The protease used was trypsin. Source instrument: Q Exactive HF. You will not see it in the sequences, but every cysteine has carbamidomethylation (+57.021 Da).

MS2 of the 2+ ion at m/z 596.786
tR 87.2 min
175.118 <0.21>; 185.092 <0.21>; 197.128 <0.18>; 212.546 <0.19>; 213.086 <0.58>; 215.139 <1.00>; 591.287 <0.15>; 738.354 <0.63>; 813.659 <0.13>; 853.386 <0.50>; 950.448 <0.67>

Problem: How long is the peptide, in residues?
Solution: It contains 9 residues.

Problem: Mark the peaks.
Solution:
175.118: y1
185.092: int PD-CO
213.086: int PD
215.139: a2
591.287: y4
738.354: y5
853.386: y6

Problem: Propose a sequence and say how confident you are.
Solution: {"ELPDFTWER": 0.99}

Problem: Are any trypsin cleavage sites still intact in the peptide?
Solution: Missed sites: 0.

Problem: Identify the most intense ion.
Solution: m/z 215.139, ion a2, the first 2 residues (EL), charge 1+, minus CO.